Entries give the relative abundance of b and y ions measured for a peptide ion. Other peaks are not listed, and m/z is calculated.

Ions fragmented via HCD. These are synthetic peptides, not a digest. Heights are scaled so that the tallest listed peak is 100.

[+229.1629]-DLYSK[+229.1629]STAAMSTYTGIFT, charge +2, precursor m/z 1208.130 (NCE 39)
267.134 12 y(2)
345.197 39 b(1)
458.281 17 b(2)
621.345 16 b(3)
698.398 100 b(9)²⁺
708.377 6 b(4)
763.918 75 b(10)²⁺
807.434 66 b(11)²⁺
857.958 35 b(12)²⁺
939.490 19 b(13)²⁺
990.013 8 b(14)²⁺
1018.524 17 b(15)²⁺
1065.635 5 b(5)
1152.667 5 b(6)
1253.714 6 b(7)
1324.751 9 b(8)
1395.788 11 b(9)
1526.829 4 b(10)

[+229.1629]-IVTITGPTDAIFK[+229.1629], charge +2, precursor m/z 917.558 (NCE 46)
343.254 100 b(1)
376.276 30 y(1)
442.323 62 b(2)
523.344 32 y(2)
543.370 57 b(3)
636.428 7 y(3)
656.454 11 b(4)
707.465 11 y(4)
757.502 6 b(5)
814.524 4 b(6)
822.492 2 y(5)
1020.593 1 y(7)
1077.614 2 y(8)
1127.651 2 b(9)

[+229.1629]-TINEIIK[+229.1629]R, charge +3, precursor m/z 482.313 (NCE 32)
175.119 61 y(1)
323.234 5 y(3)²⁺
331.218 14 b(1)
379.776 78 y(4)²⁺
444.302 20 b(2)
501.319 7 y(6)²⁺
557.861 19 y(7)²⁺
558.345 44 b(3)
635.910 71 b(7)²⁺
687.387 100 b(4)
800.472 26 b(5)
913.556 7 b(6)
1001.630 6 y(6)
1114.715 4 y(7)

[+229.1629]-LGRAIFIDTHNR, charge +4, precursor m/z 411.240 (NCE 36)
175.119 43 y(1)
213.614 99 y(3)²⁺
264.138 39 y(4)²⁺
278.692 29 b(3)²⁺
289.162 100 y(2)
314.211 29 b(4)²⁺
321.651 3 y(5)²⁺
343.254 10 b(1)
370.753 53 b(5)²⁺
400.276 6 b(2)
426.221 56 y(3)
444.287 83 b(6)²⁺
500.829 20 b(7)²⁺
527.268 32 y(4)
556.377 3 b(3)
558.342 96 b(8)²⁺
608.866 5 b(9)²⁺
627.414 2 b(4)
642.295 27 y(5)
650.349 2 y(11)²⁺
740.498 8 b(5)
755.379 5 y(6)
887.566 13 b(6)
902.448 3 y(7)

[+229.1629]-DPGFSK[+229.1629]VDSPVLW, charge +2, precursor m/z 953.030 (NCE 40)
205.097 10 y(1)
318.181 7 y(2)
345.197 100 b(1)
442.250 2 b(2)
499.271 4 b(3)
514.302 1 y(4)
545.818 13 b(6)²⁺
595.353 7 b(7)²⁺
646.340 6 b(4)
652.866 82 b(8)²⁺
696.382 20 b(9)²⁺
733.372 3 b(5)
744.909 12 b(10)²⁺
780.935 8 y(12)²⁺
794.443 15 b(11)²⁺
850.985 4 b(12)²⁺
1090.630 1 b(6)
1304.725 2 b(8)
1560.862 2 y(12)

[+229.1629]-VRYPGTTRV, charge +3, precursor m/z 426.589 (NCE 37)
118.086 5 y(1)
243.174 100 b(2)²⁺
274.187 3 y(2)
315.682 21 y(6)²⁺
324.705 12 b(3)²⁺
329.239 27 b(1)
373.232 4 b(4)²⁺
375.235 7 y(3)
397.214 1 y(7)²⁺
401.742 10 b(5)²⁺
452.266 13 b(6)²⁺
475.264 8 y(8)²⁺
476.283 14 y(4)
485.340 3 b(2)
502.790 15 b(7)²⁺
533.304 39 y(5)
630.357 36 y(6)
793.420 6 y(7)

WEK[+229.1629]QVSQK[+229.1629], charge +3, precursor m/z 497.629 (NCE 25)
296.187 3 y(3)²⁺
316.129 11 b(2)
337.197 6 b(3)²⁺
376.276 31 y(1)
401.226 28 b(4)²⁺
409.750 3 y(5)²⁺
450.761 23 b(5)²⁺
494.277 9 b(6)²⁺
504.334 19 y(2)
558.306 4 b(7)²⁺
588.379 30 y(6)²⁺
591.366 100 y(3)
652.901 7 y(7)²⁺
673.387 9 b(3)
690.435 15 y(4)
801.446 6 b(4)

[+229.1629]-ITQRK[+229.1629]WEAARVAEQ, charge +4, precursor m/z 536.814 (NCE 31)
147.076 100 y(1)
276.119 6 y(2)
343.254 14 b(1)
362.578 34 b(5)³⁺
364.734 23 b(4)²⁺
424.604 9 b(6)³⁺
444.302 9 b(2)
467.619 100 b(7)³⁺
491.298 20 b(8)³⁺
514.977 11 b(9)³⁺
567.010 9 b(10)³⁺
572.361 6 b(3)
601.334 17 y(13)³⁺
666.727 34 b(13)³⁺
708.893 23 y(10)²⁺
744.400 31 y(7)
873.442 9 y(8)
1059.522 9 y(9)